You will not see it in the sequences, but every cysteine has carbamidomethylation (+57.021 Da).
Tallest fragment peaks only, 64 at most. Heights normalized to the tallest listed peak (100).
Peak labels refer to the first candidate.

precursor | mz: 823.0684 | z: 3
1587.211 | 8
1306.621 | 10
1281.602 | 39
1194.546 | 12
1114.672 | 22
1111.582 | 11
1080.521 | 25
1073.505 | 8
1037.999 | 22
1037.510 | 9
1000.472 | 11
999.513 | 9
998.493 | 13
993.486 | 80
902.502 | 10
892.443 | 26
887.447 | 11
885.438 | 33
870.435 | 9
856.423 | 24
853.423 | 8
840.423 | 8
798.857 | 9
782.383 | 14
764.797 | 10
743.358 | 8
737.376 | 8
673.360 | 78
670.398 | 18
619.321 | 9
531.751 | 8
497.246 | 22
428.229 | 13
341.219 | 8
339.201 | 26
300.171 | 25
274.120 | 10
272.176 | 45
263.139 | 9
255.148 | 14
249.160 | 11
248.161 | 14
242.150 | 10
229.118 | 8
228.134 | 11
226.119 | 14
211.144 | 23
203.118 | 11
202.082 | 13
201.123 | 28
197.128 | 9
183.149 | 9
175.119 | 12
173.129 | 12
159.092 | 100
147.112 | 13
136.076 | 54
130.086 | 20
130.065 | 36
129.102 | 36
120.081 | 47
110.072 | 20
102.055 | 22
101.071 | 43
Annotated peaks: 147.112 is y1 +K, 248.161 is y2 +T, 619.321 is y5 +EEI, 782.383 is y6 +Y, 993.486 is y8 +PN, 497.246 is y8++, 1080.521 is y9 +S, 1194.546 is y10 +N, 1281.602 is y11 +S, 300.171 is b2 +WL, 428.229 is b3 +Q, 887.447 is b7, 1073.505 is b8 +W, 129.102 is y1-H2O, 130.086 is y1-NH3, 531.751 is y9-H2O++, 272.176 is a2, 341.219 is LQV internal, 101.071 is Imm-Q, 102.055 is Imm-E, 136.076 is Imm-Y, 159.092 is Imm-W
Sequence: WLQVLCSWLSNSPNYEEITK
Chance of being right: 99%
Alternative assignments: none found
Modified residues: only the fixed ones
Molecular formula: C112H167N27O34S
Monoisotopic mass: 2466.1889 Da
Precursor mass error: -2.3 ppm
Cleavages seen: 12 of 19
Source protein: Tuftelin-interacting protein 11 (Tfip11, Q9ERA6)
Location: 663-682
Taxon: Mus musculus

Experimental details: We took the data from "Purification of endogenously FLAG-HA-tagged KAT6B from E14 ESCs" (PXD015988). Sample organism: Mus musculus. Sample details: strain: E14 embryonic stem cells; material: nuclear extract; genotype: endogenous N-terminal FLAG-HA-tagged Kat6b; treatment: FLAG affinity purification, bait KAT6B; extract: anti-FLAG pull-down eluate, in-gel trypsin digest. Digestion enzyme: trypsin. Acquisition: HCD on Orbitrap Fusion Lumos.